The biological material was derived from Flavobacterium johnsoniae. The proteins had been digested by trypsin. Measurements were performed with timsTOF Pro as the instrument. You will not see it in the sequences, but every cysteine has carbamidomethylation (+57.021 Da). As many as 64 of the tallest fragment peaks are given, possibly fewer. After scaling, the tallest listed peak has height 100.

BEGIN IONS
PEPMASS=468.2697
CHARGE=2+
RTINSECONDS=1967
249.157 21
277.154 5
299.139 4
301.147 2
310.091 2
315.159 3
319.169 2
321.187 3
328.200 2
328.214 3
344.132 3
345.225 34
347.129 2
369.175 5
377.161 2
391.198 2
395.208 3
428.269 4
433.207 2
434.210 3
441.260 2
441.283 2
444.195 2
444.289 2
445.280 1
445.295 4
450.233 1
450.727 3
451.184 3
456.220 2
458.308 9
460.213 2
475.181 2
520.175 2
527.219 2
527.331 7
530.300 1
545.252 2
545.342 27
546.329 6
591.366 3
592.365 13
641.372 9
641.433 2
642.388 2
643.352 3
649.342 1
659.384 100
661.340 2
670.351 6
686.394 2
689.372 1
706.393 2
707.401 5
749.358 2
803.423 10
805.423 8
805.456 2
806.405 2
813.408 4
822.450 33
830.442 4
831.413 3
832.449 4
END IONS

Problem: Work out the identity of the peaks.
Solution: 345.225 -> y3, 458.308 -> y4, 545.342 -> y5, 659.384 -> y6, 822.450 -> y7, 277.154 -> b2, 391.198 -> b3, 328.200 -> y3-NH3, 441.283 -> y4-NH3, 527.331 -> y5-H2O, 641.372 -> y6-H2O, 321.187 -> y6-H2O²⁺, 805.423 -> y7-NH3, 249.157 -> a2

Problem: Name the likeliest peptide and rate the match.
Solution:
1. LYNSLAVR - very high

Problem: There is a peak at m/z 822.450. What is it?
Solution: Identity of m/z 822.450: y7 - the last 7 residues (YNSLAVR), charge 1+.